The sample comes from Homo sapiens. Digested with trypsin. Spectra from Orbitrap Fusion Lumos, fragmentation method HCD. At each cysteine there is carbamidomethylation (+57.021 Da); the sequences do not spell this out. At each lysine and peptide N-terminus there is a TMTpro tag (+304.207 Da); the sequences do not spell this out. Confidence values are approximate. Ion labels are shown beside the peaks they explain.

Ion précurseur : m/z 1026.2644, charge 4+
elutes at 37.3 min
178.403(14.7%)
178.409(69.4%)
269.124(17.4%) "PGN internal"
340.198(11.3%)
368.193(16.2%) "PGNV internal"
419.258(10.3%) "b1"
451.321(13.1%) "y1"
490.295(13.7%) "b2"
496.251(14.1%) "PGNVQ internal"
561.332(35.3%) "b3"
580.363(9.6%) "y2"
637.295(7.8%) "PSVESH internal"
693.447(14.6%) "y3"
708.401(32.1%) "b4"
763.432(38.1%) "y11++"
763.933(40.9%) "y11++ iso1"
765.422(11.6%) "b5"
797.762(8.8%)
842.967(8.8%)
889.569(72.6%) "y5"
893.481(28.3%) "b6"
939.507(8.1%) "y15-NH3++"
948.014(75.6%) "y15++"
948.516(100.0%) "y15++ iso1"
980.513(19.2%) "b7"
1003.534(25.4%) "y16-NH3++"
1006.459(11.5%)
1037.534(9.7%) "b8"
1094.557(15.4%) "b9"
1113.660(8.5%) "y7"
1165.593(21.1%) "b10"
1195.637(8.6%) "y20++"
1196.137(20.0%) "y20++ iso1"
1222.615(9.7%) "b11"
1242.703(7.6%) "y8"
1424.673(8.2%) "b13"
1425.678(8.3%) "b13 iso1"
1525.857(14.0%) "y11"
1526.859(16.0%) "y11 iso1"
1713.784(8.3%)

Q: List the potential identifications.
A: NAAFGQSGGAGSDSNSPGNVQPNSAPSVESHPVLEK
Confidence in the match: very strong